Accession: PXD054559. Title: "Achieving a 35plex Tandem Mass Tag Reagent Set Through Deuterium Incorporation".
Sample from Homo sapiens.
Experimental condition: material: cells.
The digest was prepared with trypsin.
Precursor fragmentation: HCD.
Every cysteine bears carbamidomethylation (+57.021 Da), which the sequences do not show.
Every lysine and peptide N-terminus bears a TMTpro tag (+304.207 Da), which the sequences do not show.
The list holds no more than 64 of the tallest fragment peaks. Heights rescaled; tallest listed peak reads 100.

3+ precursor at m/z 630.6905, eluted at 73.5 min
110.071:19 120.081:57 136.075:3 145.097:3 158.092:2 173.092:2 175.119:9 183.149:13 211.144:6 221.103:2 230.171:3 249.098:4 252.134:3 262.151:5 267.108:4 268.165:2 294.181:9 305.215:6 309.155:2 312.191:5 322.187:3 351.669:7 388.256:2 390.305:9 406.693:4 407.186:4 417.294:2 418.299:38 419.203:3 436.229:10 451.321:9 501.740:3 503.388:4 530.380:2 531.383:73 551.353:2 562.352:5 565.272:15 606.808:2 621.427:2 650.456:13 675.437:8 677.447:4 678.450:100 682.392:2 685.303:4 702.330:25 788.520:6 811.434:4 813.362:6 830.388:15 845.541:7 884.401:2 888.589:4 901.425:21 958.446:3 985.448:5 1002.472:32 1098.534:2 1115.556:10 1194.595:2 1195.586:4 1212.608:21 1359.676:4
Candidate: LLFPLTAQHENFR
Conf.: 0.99
Molecular formula: C82[13C]7H137N21[15N]2O22; Calculated mass: 1889.0484 Da; Mass error: +0.7 ppm; Explained intensity: 88%; Cleavages seen: 12 of 12; Protein match: Ubiquitin carboxyl-terminal hydrolase isozyme L1 (UCHL1, P09936); Protein positions: 51-63; Protein's organism: Homo sapiens; Precursor neutral mass: 1889.050 Da; Peptide ends: one end was not made by the enzyme; Stretches of unproven order: none
Labelled peaks: 110.071 (immonium H) | 120.081 (immonium F) | 145.097 (int(TA-CO)) | 158.092 (y(1)-NH3+) | 173.092 (int(TA)) | 175.119 (y(1)+) | 183.149 (int(PL-CO)) | 211.144 (int(PL)) | 249.098 (int(HE-H2O)) | 267.108 (int(HE)) | 294.181 (int(PLT-H2O)) | 305.215 (intact tag) | 312.191 (int(PLT)) | 322.187 (y(2)+) | 351.669 (y(5)++) | 390.305 (a(1)+) | 406.693 (y(6)-H2O++) | 407.186 (y(6)-NH3++) | 418.299 (b(1)+) | 419.203 (y(3)-NH3+) | 436.229 (y(3)+) | 501.740 (y(8)++) | 503.388 (a(2)+) | 531.383 (b(2)+) | 565.272 (y(4)+) | 606.808 (y(10)++) | 650.456 (a(3)+) | 678.450 (b(3)+) | 685.303 (y(5)-NH3+) | 702.330 (y(5)+) | 813.362 (y(6)-NH3+) | 830.388 (y(6)+) | 884.401 (y(7)-NH3+) | 888.589 (b(5)+) | 901.425 (y(7)+) | 985.448 (y(8)-NH3+) | 1002.472 (y(8)+) | 1098.534 (y(9)-NH3+) | 1115.556 (y(9)+) | 1194.595 (y(10)-H2O+) | 1195.586 (y(10)-NH3+) | 1212.608 (y(10)+) | 1359.676 (y(11)+)